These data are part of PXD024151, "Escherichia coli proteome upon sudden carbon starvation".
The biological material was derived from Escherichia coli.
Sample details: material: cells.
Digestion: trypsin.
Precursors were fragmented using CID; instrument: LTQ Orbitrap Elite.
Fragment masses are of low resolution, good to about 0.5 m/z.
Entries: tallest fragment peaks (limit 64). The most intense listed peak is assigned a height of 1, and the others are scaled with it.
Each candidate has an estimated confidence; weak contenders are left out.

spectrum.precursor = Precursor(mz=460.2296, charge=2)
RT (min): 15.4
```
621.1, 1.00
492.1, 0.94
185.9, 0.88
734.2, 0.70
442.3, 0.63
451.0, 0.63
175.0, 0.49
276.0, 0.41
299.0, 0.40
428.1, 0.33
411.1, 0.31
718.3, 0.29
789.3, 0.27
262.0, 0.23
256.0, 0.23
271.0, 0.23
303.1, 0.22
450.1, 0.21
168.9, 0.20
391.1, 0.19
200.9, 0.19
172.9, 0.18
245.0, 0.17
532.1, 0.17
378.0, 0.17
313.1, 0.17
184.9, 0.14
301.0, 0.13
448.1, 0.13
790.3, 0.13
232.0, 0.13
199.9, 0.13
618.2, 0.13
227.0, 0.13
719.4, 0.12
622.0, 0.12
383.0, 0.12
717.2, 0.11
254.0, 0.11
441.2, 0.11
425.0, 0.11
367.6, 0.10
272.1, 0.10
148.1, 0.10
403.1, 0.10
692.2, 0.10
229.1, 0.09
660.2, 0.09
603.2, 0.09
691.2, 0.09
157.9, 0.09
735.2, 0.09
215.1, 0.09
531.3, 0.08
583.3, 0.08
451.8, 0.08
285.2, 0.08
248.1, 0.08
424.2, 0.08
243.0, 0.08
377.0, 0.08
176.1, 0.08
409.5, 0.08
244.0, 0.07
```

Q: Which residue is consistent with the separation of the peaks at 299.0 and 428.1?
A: It works out to 129.1, which fits glutamate (E) (residue mass 129.0).

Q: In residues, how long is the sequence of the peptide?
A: It has 8 residues.

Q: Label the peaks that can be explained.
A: y5+ at 621.1, y4+ at 492.1, b2+ at 185.9, y6+ at 734.2, precursor-H2O++ at 451.0, y1+ at 175.0, b3+ at 299.0, b4+ at 428.1, b4-NH3+ at 411.1, y2+ at 262.0, a3+ at 271.0, b2-NH3+ at 168.9, y3+ at 391.1, y2-NH3+ at 245.0, y5+ isotope at 622.0, y6-NH3+ or a7+ at 717.2, y6++ at 367.6, a2+ or y1-NH3+ at 157.9, y6+ isotope at 735.2

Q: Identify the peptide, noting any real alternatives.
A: ANIETESR
Estimated probability: 0.99